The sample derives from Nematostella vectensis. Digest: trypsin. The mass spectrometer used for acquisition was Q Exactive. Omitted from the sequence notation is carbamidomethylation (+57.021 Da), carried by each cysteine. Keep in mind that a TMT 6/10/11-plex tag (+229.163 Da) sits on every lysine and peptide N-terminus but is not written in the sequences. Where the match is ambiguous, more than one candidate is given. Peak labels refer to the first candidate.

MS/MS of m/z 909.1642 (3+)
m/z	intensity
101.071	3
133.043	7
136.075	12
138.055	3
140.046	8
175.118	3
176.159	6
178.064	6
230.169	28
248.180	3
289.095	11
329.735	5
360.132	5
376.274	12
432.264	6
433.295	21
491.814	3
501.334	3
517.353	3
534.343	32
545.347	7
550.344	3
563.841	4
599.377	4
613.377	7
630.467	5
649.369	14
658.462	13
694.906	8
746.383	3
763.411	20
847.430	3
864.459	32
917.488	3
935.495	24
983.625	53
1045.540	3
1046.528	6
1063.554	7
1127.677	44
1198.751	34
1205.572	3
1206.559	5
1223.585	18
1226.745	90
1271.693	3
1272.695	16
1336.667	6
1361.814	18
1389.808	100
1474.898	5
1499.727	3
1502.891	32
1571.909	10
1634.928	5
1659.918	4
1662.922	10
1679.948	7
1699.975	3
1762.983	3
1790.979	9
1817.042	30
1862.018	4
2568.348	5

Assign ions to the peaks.
y1 (376.274); y2 (433.295); y3 (534.343); y4 (649.369); y5 (763.411); y6 (864.459); y7 (935.495); y8 (1063.554); y9 (1223.585); y10 (1336.667); y11 (1499.727); b2 (658.462); b2++ (329.735); b5 (983.625); b7 (1127.677); b8 (1226.745); b9 (1389.808); b10 (1502.891); b11 (1662.922); b12 (1790.979); b13 (1862.018); y5-NH3 (746.383); y6-NH3 (847.430); y7-H2O (917.488); y8-H2O (1045.540); y8-NH3 (1046.528); y9-H2O (1205.572); y9-NH3 (1206.559); a2 (630.467); a8 (1198.751); a9 (1361.814); a10 (1474.898); a11 (1634.928); a12 (1762.983); internal CQ (289.095); internal CQA (360.132); imm(Q) (101.071); imm(C(cam)) (133.043); imm(Y) (136.075); tag ion (230.169)

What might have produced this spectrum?
AKPLDSGVYICQATNDTGK
Assignment confidence: 99%
Also possible: none

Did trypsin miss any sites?
Missed cleavages: none.

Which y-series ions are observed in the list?
y1, y2, y3, y4, y5, y6, y7, y8, y9, y10 and y11.

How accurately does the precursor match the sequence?
Expected m/z 909.1648; deviation -0.6 ppm.

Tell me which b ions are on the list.
b2, b5, b7, b8, b9, b10, b11, b12 and b13.